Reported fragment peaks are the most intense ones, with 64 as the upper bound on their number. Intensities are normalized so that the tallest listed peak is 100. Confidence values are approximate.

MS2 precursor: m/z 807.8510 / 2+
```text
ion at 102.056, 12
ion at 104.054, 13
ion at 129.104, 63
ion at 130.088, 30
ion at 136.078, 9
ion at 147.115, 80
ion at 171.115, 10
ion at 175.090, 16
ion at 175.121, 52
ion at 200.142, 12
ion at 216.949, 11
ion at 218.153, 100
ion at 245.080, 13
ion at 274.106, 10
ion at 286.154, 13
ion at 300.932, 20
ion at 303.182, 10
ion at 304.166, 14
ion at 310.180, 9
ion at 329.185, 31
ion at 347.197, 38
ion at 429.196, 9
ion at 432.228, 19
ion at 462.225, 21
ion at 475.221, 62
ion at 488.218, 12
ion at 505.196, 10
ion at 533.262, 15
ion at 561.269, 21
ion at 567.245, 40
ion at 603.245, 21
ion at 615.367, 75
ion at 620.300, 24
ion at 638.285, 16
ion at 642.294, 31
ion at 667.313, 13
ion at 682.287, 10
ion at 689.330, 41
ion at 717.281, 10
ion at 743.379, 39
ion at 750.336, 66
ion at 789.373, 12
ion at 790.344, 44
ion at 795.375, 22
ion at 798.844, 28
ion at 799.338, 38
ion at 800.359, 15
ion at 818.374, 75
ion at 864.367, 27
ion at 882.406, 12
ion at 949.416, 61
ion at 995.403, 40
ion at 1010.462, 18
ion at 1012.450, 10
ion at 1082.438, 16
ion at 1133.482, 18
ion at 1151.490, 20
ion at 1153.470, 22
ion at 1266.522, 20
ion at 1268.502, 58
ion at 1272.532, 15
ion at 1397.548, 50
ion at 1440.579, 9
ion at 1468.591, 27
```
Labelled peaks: 147.115 y1, 218.153 y2, 347.197 y3, 462.225 y4, 533.262 y5, 620.300 y6, 1012.450 y9, 642.294 y11^2, 750.336 y13^2, 488.218 b4, 603.245 b5, 717.281 b6, 864.367 b7, 995.403 b8, 1082.438 b9, 1153.470 b10, 1268.502 b11, 1397.548 b12, 1468.591 b13, 129.104 y1-H2O, 130.088 y1-NH3, 200.142 y2-H2O, 329.185 y3-H2O, 798.844 precursor-H2O^2, 799.338 precursor-NH3^2, 245.080 int DE, 274.106 int SAD, 102.056 imm. E, 104.054 imm. M
Plausible peptides:
#1 DTDRDNFMSADEAK, very high
Mods: none
Precursor mass error: +15.3 ppm
Bond coverage: 12 of 13
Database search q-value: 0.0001
Protein: ATP-dependent Clp protease proteolytic subunit (clpP, A0AAW9JQK9)
Residues: 168-181
Protein's organism: Carnobacterium maltaromaticum
Neutral mass: 1613.687 Da
Order taken from the database: T2-D3

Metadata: Conditions of this sample: material: bacterial cells; medium: meat simulation medium; time: exponential growth phase. Proteolysis was carried out with trypsin. Instrument = Q Exactive HF-X; fragmentation = HCD.